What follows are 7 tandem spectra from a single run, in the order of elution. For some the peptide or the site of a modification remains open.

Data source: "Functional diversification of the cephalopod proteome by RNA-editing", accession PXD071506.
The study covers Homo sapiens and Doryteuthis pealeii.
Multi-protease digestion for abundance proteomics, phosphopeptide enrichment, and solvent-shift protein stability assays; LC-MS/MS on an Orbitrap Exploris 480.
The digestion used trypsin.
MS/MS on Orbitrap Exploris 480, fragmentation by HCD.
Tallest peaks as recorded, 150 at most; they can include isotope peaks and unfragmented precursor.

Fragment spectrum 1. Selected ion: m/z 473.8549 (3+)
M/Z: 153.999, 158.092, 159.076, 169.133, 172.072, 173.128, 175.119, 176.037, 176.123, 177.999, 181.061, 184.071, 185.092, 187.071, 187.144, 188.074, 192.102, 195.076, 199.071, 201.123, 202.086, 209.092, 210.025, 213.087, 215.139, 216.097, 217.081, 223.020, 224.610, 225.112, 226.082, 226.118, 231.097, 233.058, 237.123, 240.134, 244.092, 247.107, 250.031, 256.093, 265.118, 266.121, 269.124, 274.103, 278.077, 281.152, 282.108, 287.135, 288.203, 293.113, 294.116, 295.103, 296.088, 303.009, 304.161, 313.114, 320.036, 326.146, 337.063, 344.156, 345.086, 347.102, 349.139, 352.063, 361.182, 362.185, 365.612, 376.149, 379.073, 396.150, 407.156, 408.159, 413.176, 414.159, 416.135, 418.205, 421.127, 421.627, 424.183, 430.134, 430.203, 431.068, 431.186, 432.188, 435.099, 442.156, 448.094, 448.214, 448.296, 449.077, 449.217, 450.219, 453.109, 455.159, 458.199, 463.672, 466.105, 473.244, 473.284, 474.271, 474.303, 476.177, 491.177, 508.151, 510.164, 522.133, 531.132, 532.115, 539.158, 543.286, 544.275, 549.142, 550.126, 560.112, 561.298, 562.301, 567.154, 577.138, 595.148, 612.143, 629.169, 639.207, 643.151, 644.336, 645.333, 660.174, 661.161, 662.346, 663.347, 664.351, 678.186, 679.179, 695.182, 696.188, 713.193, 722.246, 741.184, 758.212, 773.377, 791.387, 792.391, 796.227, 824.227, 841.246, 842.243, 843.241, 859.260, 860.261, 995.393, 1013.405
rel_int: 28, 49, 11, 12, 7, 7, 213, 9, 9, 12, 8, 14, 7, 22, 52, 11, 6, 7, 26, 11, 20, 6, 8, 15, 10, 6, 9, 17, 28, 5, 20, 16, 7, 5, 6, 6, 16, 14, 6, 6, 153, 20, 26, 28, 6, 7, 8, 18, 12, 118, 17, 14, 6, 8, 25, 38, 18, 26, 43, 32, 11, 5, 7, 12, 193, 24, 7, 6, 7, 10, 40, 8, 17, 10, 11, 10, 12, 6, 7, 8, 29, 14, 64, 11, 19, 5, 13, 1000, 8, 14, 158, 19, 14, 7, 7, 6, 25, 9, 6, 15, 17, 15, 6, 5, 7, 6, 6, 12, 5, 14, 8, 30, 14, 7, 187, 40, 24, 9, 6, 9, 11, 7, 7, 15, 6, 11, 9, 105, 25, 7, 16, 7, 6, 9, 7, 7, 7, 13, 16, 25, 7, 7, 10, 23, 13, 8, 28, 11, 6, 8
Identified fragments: y1 +R at 175.119 | y2 +E at 304.161 | y3 +G at 361.182 | y4 +S at 448.214 | y4++ at 224.610 | y5 +I at 561.298 | y5++ at 281.152 | y6 +T at 662.346 | y7 +E at 791.387 | y8 +C[Cysteinyl] at 1013.405 | b2 +YE at 293.113 | b3 +N at 407.156 | b4 +C[Cysteinyl] at 629.169 | b5 +E at 758.212 | b6 +T at 859.260 | y1-NH3 at 158.092 | y2-NH3 at 287.135 | y3-NH3 at 344.156 | y4-H2O at 430.203 | y4-NH3 at 431.186 | y4-NH3++ at 216.097 | y5-H2O at 543.286 | y5-NH3 at 544.275 | y6-H2O at 644.336 | y7-H2O at 773.377 | y8-H2O at 995.393 | b4-NH3 at 612.143 | b5-NH3 at 741.184 | b6-H2O at 841.246 | a2 at 265.118 | internal GE-CO at 159.076 | internal IS-CO at 173.128 | internal GE at 187.071 | internal TI-CO at 187.144 | internal IS at 201.123 | internal ET-H2O at 213.087 | internal TI at 215.139 | internal EN-H2O at 226.082 | internal ET at 231.097 | internal EN at 244.092 | internal SGE-H2O at 256.093 | internal SGE at 274.103 | internal NC[Cysteinyl] at 337.063 | internal C[Cysteinyl]E at 352.063 | internal C[Cysteinyl]ET-H2O at 435.099 | internal ENC[Cysteinyl]-H2O at 448.094 | internal C[Cysteinyl]ET at 453.109 | internal ENC[Cysteinyl] at 466.105 | internal NC[Cysteinyl]ET at 567.154 | internal ENC[Cysteinyl]E at 595.148 | y1 13C at 176.123 | y4++ 13C at 225.112 | a2 13C at 266.121 | b2 13C at 294.116 | y3 13C at 362.185 | b3 13C at 408.159 | y4-NH3 13C at 432.188 | y4 13C at 449.217 | y4 13C2 at 450.219 | y5 13C at 562.301 | y6 13C at 663.347 | y6 13C2 at 664.351 | y7 13C at 792.391 | b6-H2O 13C at 842.243 | b6-H2O 13C2 at 843.241 | b6 13C at 860.261
Proposed peptide: YENC[Cysteinyl]ETISGER
Certainty: 0.90
From protein: Na+/K+ ATPase beta subunit (A4LAB0)
Residues: 138-148
Residues whose order the peaks leave open: Y1-E2

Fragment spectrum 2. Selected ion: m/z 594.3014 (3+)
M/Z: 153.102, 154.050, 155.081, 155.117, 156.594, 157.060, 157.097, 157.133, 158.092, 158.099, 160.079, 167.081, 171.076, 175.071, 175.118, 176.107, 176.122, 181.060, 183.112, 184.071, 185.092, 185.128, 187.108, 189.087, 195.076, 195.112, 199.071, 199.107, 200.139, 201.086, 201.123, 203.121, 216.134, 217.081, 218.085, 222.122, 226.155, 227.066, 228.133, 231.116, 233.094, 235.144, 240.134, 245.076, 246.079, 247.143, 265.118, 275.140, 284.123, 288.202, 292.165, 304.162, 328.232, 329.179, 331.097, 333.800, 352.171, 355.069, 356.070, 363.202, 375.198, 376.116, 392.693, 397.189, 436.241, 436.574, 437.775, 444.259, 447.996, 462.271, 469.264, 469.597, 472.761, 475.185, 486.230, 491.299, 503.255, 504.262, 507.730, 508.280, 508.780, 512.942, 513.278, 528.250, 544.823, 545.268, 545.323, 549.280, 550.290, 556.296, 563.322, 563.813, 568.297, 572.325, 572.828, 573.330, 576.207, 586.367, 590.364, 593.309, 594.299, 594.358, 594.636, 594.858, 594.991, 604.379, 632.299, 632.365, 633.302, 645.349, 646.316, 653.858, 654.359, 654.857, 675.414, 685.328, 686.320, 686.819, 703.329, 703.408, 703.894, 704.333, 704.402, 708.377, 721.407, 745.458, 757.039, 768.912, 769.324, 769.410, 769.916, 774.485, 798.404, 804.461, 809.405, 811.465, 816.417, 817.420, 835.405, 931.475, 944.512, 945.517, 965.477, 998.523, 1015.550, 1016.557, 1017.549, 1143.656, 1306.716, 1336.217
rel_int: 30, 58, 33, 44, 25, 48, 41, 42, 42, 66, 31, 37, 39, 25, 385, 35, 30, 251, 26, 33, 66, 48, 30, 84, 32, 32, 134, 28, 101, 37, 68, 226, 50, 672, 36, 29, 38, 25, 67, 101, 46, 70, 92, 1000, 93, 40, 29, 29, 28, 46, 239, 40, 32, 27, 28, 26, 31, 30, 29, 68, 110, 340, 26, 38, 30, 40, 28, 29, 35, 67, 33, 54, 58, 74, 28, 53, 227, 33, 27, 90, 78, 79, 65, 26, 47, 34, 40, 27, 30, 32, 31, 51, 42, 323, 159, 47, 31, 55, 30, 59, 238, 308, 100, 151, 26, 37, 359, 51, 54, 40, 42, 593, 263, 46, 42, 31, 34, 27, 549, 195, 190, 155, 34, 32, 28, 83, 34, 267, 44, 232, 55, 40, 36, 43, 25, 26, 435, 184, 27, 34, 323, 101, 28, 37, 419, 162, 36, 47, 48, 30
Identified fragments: y1 +R at 175.118 | y2 +E at 304.162 | y3 +A at 375.198 | y4 +Q at 503.255 | y5 +E at 632.299 | y6 +A at 703.329 | y6++ at 352.171 | y7 +L at 816.417 | y8 +K at 944.512 | y8++ at 472.761 | y9 +A at 1015.550 | y9++ at 508.280 | y10++ +K at 572.325 | y1-NH3 at 158.092 | y4-NH3 at 486.230 | y6-H2O at 685.328 | y7-H2O at 798.404 | y9-NH3 at 998.523 | y10-H2O++ at 563.322 | y10-NH3++ at 563.813 | b2-H3PO4 at 199.071 | internal KAK at 328.232 | y1 13C at 176.122 | y4 13C at 504.262 | y9++ 13C at 508.780 | y10++ 13C at 572.828 | y10++ 13C2 at 573.330 | y5 13C at 633.302 | y6 13C at 704.333 | y7 13C at 817.420 | y8 13C at 945.517 | y9 13C at 1016.557
Proposed peptide: S[Phospho]ELVQKAKLAEQAER isolated at M+1
Certainty: 0.90
Residues whose order the peaks leave open: S1-Q5

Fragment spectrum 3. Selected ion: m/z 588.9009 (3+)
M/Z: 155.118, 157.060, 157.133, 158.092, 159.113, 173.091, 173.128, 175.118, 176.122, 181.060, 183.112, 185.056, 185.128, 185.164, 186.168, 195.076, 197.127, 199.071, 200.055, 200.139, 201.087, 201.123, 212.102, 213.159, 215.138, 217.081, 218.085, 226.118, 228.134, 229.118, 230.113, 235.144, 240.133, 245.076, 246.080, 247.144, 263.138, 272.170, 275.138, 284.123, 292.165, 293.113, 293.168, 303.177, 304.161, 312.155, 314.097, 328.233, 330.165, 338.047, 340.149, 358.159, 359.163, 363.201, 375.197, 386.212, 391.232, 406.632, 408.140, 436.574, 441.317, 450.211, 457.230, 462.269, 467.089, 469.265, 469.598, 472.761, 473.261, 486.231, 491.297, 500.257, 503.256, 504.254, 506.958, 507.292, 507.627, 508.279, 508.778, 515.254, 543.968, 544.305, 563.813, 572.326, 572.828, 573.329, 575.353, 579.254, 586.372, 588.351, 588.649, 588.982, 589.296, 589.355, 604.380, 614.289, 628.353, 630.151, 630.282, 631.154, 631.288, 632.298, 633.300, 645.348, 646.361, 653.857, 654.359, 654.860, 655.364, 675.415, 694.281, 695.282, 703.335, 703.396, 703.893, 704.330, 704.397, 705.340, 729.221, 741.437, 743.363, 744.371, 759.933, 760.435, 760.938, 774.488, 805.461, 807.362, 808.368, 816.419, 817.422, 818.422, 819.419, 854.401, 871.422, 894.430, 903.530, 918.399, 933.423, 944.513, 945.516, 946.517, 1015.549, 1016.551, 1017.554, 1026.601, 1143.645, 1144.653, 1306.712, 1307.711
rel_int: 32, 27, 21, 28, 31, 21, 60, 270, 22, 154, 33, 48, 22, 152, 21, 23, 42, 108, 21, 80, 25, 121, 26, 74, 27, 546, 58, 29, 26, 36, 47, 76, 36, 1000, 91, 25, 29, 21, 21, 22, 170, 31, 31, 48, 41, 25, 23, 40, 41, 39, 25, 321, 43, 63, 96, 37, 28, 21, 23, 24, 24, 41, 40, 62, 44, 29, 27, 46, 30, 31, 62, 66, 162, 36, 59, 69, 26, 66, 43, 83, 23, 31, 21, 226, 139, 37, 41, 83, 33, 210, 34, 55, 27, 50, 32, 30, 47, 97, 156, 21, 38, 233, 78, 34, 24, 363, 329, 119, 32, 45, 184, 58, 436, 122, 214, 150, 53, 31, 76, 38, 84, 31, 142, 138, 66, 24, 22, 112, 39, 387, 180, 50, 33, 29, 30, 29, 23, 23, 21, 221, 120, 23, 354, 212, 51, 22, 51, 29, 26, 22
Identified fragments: y1 +R at 175.118 | y2 +Q at 303.177 | y3 +M[Oxidation] at 450.211 | y4 +E at 579.254 | y5 +D at 694.281 | y6 +L at 807.362 | b2 +C[Cysteinyl]D at 338.047 | b3 +E at 467.089 | b4 +Y at 630.151 | b5 +V at 729.221 | y1-NH3 at 158.092 | y3-CH4SO at 386.212 | y4-CH4SO at 515.254 | y5-CH4SO at 630.282 | y6-CH4SO at 743.363 | y7-CH4SO at 871.422 | y7-NH3 at 918.399 | y1 13C at 176.122 | b4 13C at 631.154 | y5-CH4SO 13C at 631.288 | y5 13C at 695.282 | y6-CH4SO 13C at 744.371 | y6 13C at 808.368
Proposed peptide: C[Cysteinyl]DEYVTQLDEM[Oxidation]QR
Certainty: 0.40
Other contenders: anything else (0.60)

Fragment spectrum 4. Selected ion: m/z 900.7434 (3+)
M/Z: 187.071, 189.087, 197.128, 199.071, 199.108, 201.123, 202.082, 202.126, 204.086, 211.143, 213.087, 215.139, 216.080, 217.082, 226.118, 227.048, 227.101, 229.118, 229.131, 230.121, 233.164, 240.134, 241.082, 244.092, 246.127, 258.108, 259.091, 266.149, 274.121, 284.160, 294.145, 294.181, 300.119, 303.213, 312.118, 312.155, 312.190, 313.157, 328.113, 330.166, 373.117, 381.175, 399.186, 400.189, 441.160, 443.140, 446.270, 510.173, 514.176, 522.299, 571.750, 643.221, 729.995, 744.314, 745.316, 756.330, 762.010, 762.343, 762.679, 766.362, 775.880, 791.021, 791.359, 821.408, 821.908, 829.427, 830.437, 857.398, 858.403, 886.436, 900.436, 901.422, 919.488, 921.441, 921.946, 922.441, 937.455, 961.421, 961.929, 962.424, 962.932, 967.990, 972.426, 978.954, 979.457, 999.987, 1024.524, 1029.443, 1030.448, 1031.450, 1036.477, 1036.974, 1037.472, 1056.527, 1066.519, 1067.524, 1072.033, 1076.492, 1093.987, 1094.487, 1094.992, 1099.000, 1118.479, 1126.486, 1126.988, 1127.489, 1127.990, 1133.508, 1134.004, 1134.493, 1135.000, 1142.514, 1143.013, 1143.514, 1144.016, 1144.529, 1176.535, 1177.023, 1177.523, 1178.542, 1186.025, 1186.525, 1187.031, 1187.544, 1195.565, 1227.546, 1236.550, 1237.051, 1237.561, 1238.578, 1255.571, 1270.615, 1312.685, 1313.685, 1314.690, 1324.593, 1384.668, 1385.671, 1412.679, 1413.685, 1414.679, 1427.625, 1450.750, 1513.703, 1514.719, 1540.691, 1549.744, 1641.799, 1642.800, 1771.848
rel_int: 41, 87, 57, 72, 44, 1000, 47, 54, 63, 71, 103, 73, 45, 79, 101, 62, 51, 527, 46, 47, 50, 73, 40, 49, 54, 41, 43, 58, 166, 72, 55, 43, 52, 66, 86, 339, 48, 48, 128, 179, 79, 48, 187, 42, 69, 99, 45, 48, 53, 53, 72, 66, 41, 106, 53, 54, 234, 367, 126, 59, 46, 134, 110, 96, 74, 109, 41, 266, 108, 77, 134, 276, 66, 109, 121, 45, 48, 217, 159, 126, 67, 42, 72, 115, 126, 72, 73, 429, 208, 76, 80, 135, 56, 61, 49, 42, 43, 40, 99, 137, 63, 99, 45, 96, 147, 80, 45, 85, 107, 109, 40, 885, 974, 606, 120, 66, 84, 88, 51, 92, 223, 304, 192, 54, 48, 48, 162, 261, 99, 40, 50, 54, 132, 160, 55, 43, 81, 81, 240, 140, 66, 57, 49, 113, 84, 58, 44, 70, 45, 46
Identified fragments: y4 at 522.299 | y6 +IC[Cysteinyl] at 857.398 | y7 +D at 972.426 | y8 +G at 1029.443 | y9 +L at 1142.514 | y10 +K at 1270.615 | y11 +N at 1384.668 | y12 +E at 1513.703 | y13 +K at 1641.799 | y13++ at 821.408 | y15++ +AE at 921.441 | y17++ +DD at 1036.477 | y18++ +D at 1093.987 | y20++ +SP at 1186.025 | y20+++ at 791.021 | y21++ +T at 1236.550 | b2 +DL at 229.118 | b3 +T at 330.166 | b7 at 744.314 | b18++ at 978.954 | y19-H2O++ at 1133.508 | y21-H2O++ at 1227.546 | b3-H2O at 312.155 | b4-H2O at 399.186 | b14-H2O at 1540.691 | a2 at 201.123 | internal DA at 187.071 | internal TS at 189.087 | internal LT-H2O at 197.128 | internal PD at 213.087 | internal LT at 215.139 | internal EN at 244.092 | internal SPD at 300.119 | internal PDD at 328.113 | internal PDDD at 443.140 | internal PDDDA at 514.176 | internal PDDDAE at 643.221 | a2 13C at 202.126 | b2 13C at 230.121 | b3-H2O 13C at 313.157 | b4-H2O 13C at 400.189 | b7 13C at 745.316 | y20+++ 13C at 791.359 | y13++ 13C at 821.908 | y6 13C at 858.403 | y15++ 13C at 921.946 | y15++ 13C2 at 922.441 | b18++ 13C at 979.457 | y8 13C at 1030.448 | y8 13C2 at 1031.450 | y17++ 13C at 1036.974 | y17++ 13C2 at 1037.472 | y18++ 13C at 1094.487 | y18++ 13C2 at 1094.992 | y19-H2O++ 13C at 1134.004 | y9 13C at 1143.514 | y20++ 13C at 1186.525 | y20++ 13C2 at 1187.031 | y21++ 13C at 1237.051 | y21++ 13C2 at 1237.561 | y11 13C at 1385.671 | y12 13C at 1514.719 | y13 13C at 1642.800
Proposed peptide: DLTSPDDDAEKENKLGDIC[Cysteinyl]FSLR
Certainty: 0.90
Residues whose order the peaks leave open: D1-L2, S4-P5, A9-E10, F20-R23

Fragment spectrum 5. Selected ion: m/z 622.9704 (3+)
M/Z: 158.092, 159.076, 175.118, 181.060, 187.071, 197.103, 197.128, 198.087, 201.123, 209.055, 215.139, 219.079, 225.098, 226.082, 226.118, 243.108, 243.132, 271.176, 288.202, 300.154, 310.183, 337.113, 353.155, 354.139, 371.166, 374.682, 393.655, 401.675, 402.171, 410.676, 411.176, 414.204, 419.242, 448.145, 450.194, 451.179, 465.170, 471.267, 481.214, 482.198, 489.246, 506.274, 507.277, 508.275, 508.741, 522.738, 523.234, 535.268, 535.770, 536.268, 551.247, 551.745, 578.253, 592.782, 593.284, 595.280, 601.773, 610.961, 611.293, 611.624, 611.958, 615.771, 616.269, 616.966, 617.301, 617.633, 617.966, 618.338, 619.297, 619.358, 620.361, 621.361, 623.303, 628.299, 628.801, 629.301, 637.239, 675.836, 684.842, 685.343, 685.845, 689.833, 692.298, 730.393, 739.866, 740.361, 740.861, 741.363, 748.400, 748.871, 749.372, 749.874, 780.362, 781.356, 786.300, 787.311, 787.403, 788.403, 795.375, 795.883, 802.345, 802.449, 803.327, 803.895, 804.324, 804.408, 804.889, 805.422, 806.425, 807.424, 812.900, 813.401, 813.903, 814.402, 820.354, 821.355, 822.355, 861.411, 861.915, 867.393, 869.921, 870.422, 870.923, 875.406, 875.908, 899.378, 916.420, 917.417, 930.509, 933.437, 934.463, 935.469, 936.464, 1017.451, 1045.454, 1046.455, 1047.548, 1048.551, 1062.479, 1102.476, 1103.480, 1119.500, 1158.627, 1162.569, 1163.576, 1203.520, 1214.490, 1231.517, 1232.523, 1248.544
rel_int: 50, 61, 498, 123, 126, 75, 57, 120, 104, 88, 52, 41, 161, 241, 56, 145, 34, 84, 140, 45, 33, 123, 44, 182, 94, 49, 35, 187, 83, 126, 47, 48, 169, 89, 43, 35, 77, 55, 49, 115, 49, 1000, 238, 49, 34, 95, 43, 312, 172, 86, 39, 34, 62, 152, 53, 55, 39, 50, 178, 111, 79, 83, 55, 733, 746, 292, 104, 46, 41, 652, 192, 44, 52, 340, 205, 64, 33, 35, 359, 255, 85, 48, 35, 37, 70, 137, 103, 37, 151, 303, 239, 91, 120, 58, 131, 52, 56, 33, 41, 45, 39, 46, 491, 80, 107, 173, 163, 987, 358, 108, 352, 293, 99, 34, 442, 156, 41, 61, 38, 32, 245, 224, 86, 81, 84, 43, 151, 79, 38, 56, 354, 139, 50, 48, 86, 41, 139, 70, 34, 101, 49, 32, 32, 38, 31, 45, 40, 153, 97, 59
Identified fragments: y1 +R at 175.118 | y2 +L at 288.202 | y3 +M at 419.242 | y4 +S at 506.274 | y5 +I at 619.358 | y5++ at 310.183 | y6 +E at 748.400 | y7 +G at 805.422 | y8 +E at 934.463 | y9 +L at 1047.548 | y10++ +D[Cation:Na] at 592.782 | y11++ +A at 628.299 | y12++ +L at 684.842 | y13++ +Q at 748.871 | y14++ +Q at 812.900 | y15++ +N at 869.921 | b2 +QN at 243.108 | b3 +Q at 371.166 | b7 at 820.354 | b8 +L at 933.437 | b9 +E at 1062.479 | b10 +G at 1119.500 | b11 +E at 1248.544 | y1-NH3 at 158.092 | y2-NH3 at 271.176 | y4-NH3 at 489.246 | y6-H2O at 730.393 | y11-H2O++ at 619.297 | y12-H2O++ at 675.836 | y13-H2O++ at 739.866 | y13-NH3++ at 740.361 | y14-H2O++ at 803.895 | y15-NH3++ at 861.411 | b2-H2O at 225.098 | b2-NH3 at 226.082 | b3-H2O at 353.155 | b3-NH3 at 354.139 | b4-H2O at 481.214 | b4-NH3 at 482.198 | b5-NH3 at 595.280 | b7-H2O at 802.345 | b7-NH3 at 803.327 | b9-NH3 at 1045.454 | b10-NH3 at 1102.476 | b11-NH3 at 1231.517 | p-H2O+++ at 616.966 | internal EG-CO at 159.076 | internal EG at 187.071 | internal IS at 201.123 | internal AD[Cation:Na] at 209.055 | internal LE-CO at 215.139 | internal SM at 219.079 | internal LE at 243.132 | internal LEG at 300.154 | internal QLAD[Cation:Na] at 450.194 | internal AD[Cation:Na]LE at 451.179 | y4 13C at 507.277 | y10++ 13C at 593.284 | p-H2O+++ 13C at 617.301 | p-H2O+++ 13C2 at 617.633 | p-H2O+++ 13C3 at 617.966 | y5 13C at 620.361 | y5 13C2 at 621.361 | y11++ 13C at 628.801 | y11++ 13C2 at 629.301 | y12++ 13C at 685.343 | y12++ 13C2 at 685.845 | y13-NH3++ 13C at 740.861 | y13-NH3++ 13C2 at 741.363 | y13++ 13C at 749.372 | y13++ 13C2 at 749.874 | b7-NH3 13C at 804.324 | y7 13C at 806.425 | y7 13C2 at 807.424 | y14++ 13C at 813.401 | y14++ 13C2 at 813.903 | y14++ 13C3 at 814.402 | b7 13C at 821.355 | b7 13C2 at 822.355 | y15-NH3++ 13C at 861.915 | y15++ 13C at 870.422 | y15++ 13C2 at 870.923 | y8 13C at 935.469 | y8 13C2 at 936.464 | b9-NH3 13C at 1046.455 | y9 13C at 1048.551 | b10-NH3 13C at 1103.480 | b11-NH3 13C at 1232.523
Proposed peptide: QNQQLADLEGEISMLR + a sodium ion in place of a proton (+21.982 Da) (site open)
Certainty: 0.90

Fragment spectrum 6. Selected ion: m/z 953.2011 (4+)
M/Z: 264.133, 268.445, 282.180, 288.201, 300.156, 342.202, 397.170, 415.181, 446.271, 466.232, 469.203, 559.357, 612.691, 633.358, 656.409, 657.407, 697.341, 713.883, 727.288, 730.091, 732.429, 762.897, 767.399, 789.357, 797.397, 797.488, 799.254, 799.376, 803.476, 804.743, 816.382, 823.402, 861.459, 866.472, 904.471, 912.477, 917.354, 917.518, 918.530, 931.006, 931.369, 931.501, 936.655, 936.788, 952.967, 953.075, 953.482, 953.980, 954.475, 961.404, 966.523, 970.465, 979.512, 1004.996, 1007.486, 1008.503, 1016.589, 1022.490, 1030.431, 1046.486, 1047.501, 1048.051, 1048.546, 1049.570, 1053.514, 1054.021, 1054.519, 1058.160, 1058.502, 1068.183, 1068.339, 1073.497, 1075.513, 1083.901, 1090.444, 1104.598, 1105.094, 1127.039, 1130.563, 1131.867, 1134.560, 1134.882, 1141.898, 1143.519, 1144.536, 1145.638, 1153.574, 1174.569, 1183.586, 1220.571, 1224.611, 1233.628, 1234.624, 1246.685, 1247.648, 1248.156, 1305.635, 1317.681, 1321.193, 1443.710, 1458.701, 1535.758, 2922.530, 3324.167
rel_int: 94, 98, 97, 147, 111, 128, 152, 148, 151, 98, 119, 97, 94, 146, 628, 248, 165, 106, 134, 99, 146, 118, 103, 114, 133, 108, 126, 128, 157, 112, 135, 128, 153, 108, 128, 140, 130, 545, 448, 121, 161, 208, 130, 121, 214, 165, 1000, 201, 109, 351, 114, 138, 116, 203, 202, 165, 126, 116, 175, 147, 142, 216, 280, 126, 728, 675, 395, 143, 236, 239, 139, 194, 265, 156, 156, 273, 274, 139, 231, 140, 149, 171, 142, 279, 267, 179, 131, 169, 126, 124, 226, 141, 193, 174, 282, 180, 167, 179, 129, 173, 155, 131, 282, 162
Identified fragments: y2 +LR at 288.201 | y4 +TG at 446.271 | y5 +L at 559.357 | y6 +P at 656.409 | y7 +F at 803.476 | y8 +N at 917.518 | y9 +V at 1016.589 | y10 +E at 1145.638 | y12 +GD at 1317.681 | y18++ at 1004.996 | y19++ +P at 1053.514 | y20++ +F at 1127.039 | b7 at 917.354 | b8 +I at 1030.431 | b9 +L at 1143.519 | internal PTES at 415.181 | y6 13C at 657.407 | y19++ 13C at 1054.021 | y19++ 13C2 at 1054.519
Proposed peptide: VLGFC[Cysteinyl]DYILPTESFPPGFQFDGDEVNFPLTGLR
Certainty: 0.35
Other contenders: anything else (0.65)

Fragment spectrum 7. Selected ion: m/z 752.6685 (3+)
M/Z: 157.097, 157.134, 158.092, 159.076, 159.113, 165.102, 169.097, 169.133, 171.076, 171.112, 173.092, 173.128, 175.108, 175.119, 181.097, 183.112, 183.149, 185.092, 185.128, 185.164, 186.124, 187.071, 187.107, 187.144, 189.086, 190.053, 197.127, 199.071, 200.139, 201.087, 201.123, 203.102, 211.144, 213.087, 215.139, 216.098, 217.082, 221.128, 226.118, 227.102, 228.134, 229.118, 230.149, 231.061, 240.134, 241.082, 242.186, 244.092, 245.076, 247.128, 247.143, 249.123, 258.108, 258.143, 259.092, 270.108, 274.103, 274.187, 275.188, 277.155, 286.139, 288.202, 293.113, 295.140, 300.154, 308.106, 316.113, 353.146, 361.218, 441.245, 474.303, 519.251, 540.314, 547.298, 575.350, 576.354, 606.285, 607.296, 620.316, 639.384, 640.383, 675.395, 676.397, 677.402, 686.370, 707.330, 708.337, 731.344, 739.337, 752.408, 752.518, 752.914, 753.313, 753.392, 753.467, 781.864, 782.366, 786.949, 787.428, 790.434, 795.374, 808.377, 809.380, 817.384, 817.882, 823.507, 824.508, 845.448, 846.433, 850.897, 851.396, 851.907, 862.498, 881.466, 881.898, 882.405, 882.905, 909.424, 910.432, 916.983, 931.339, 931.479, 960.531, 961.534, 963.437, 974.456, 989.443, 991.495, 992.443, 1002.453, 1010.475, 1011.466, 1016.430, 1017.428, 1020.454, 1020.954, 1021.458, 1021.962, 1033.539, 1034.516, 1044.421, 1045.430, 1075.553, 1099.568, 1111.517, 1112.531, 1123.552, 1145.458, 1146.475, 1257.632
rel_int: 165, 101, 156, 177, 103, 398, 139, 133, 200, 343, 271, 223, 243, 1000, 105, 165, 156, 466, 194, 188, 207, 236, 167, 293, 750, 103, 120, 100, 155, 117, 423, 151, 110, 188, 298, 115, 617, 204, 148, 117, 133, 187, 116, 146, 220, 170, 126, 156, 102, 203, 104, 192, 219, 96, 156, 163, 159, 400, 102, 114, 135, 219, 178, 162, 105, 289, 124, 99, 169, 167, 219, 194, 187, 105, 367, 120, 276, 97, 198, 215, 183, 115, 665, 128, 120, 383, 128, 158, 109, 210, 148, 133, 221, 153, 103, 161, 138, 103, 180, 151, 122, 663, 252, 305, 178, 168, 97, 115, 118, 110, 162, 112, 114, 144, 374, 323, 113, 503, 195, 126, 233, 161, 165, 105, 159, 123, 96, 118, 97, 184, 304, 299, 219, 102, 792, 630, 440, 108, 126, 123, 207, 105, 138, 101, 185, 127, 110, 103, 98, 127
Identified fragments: none
Proposed peptide: no peptide assigned